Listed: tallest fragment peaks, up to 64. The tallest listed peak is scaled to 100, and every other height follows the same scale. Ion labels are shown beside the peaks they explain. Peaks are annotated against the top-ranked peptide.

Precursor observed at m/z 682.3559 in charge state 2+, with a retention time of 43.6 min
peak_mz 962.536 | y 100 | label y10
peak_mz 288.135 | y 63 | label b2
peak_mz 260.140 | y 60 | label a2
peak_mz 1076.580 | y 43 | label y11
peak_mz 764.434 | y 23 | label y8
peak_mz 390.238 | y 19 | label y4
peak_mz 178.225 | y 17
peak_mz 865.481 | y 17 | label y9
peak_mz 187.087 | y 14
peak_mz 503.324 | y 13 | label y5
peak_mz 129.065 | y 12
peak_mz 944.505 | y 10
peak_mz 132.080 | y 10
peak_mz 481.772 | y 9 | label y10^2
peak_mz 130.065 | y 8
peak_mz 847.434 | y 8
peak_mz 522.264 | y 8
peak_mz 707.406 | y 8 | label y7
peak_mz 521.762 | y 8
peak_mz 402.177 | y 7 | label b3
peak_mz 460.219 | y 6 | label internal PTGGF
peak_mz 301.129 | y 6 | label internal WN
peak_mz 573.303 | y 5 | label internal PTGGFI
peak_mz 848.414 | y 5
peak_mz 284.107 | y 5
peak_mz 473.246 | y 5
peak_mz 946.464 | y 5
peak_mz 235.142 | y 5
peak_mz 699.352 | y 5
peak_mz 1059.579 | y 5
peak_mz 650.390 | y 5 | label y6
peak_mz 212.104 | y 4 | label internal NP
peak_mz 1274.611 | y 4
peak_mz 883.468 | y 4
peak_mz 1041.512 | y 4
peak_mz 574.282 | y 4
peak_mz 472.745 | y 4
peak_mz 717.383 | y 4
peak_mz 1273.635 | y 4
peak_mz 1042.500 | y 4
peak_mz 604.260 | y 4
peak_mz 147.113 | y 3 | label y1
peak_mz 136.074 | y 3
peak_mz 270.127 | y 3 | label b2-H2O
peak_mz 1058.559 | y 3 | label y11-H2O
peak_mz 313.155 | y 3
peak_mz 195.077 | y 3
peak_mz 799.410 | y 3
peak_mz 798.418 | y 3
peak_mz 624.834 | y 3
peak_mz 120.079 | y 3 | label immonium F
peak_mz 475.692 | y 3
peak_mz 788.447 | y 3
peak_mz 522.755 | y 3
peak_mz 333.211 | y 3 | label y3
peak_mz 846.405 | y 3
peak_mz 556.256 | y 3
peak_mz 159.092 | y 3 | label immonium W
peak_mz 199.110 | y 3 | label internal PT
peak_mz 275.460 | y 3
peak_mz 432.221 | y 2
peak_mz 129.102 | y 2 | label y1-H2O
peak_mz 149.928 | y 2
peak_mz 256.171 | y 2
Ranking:
#1 TWNPTGGFIGSVK (99%)
PTMs: none
Matched intensity: 66%
Backbone bonds with an ion: 10 of 12
Precursor neutral mass: 1362.697 Da
Order taken from the database: T1-W2, S11-V12

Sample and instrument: Taxon: Pyropia haitanensis. Experimental condition: material: thalli; treatment: hydrated (control). enzyme=trypsin. Instrument and fragmentation method: Orbitrap Fusion Lumos, HCD.